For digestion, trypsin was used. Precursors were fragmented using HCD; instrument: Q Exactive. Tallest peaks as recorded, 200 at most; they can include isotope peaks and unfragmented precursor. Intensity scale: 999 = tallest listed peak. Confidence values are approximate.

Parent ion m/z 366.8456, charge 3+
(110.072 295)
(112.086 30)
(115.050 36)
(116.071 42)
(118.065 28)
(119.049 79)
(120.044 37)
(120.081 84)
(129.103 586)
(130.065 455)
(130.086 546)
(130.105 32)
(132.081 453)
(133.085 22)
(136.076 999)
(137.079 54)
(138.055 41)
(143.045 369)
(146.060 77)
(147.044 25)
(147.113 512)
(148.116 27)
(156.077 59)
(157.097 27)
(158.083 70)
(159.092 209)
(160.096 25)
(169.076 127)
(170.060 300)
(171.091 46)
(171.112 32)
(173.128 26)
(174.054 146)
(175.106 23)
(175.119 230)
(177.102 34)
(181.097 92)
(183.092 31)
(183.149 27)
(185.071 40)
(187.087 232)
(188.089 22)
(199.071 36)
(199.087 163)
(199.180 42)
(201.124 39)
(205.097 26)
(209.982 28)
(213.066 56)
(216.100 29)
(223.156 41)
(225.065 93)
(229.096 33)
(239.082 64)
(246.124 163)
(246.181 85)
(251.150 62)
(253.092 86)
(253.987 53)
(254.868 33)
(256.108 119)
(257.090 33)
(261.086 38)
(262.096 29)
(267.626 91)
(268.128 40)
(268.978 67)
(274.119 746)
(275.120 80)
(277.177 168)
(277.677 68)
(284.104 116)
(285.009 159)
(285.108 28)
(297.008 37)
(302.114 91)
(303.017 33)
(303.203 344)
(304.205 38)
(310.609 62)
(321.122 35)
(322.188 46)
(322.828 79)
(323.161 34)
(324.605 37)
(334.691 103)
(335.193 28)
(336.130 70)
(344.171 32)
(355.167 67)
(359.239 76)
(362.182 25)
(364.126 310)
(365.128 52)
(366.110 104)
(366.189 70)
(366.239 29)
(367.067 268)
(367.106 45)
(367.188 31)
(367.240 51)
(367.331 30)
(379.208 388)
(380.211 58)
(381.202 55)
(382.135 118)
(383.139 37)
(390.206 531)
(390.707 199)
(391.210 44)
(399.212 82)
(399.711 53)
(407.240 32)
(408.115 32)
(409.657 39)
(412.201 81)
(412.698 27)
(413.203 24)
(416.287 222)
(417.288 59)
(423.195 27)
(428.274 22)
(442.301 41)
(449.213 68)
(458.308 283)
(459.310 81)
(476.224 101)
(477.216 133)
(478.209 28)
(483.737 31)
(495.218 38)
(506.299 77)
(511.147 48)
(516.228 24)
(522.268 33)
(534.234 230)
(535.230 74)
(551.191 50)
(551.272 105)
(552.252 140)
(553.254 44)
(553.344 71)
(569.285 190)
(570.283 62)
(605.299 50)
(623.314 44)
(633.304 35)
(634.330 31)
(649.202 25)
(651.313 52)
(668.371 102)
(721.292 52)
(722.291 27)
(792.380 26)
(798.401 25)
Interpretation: DWEDHLGVK - confident
Mods: none
Calculated mass: 1097.5142 Da
Precursor mass error: +0.7 ppm
Intensity explained: 37%
Backbone bonds with an ion: 7 of 8
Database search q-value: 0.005
Ions assigned: 110.072: immonium H; 129.103: y1-18; 130.086: y1-17; 130.105: y1-18+i; 147.113: y1; 148.116: y1+i; 159.092: immonium W; 160.096: immonium W+i; 246.181: y2; 274.119: a2; 275.120: a2+i; 277.177: y5^2; 277.677: y5^2+i; 284.104: b2-18; 285.108: b2-18+i; 302.114: b2; 303.203: y3; 304.205: y3+i; 334.691: y6^2; 335.193: y6^2+i; 364.126: EDH-18 internal; 365.128: EDH-18 internal+i; 382.135: EDH internal; 383.139: EDH internal+i; 390.206: y7-18^2; 390.707: y7-18^2+i; 391.210: y7-18^2+2i; 399.212: y7^2; 399.711: y7^2+i; 407.240: HLGV internal; 416.287: y4; 417.288: y4+i; 483.737: y8-17^2; 495.218: EDHL internal; 553.344: y5; 668.371: y6